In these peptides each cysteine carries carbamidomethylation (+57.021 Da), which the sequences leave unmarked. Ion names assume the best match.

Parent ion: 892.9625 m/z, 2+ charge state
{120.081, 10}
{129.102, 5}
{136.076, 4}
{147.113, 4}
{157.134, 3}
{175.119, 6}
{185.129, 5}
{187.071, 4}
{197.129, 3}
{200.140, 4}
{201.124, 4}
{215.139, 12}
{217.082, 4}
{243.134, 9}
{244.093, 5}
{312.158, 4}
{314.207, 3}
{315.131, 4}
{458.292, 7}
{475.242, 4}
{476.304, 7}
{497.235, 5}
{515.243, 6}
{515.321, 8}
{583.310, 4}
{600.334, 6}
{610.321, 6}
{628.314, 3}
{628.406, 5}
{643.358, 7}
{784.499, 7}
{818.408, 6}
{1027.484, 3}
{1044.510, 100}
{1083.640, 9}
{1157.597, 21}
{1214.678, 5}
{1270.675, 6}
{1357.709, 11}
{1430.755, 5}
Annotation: 175.119 = y1 +R; 475.242 = y3 +NW; 818.408 = y6 +TLE; 1044.510 = y8 +PE; 1157.597 = y9 +L; 1270.675 = y10 +L; 1357.709 = y11 +S; 185.129 = b2 +LA; 515.243 = b6; 1027.484 = y8-17; 497.235 = b6-18; 610.321 = b7-18; 157.134 = a2; 187.071 = internal-GE; 197.129 = internal-TL-18; 201.124 = internal-SL; 215.139 = internal-TL; 217.082 = internal-ES; 243.134 = internal-LE; 244.093 = internal-EN; 314.207 = internal-SLL; 315.131 = internal-AGGE
Possible sequences: {"LAGGESLLPETLENWR": "99%"}
Modified residues: none
Elemental formula: C79H125N21O26
Monoisotopic mass: 1783.9105 Da
Intensity explained: 69%
Taxon: Homo sapiens
Order taken from the database: L1-A2, G3-E5, P9-E10, T11-E13, N14-W15

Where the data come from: This one is from Homo sapiens. Experimental condition: material: liver tissue; method: LC-MS/MS, Q Exactive HF. Fragmentation method: HCD.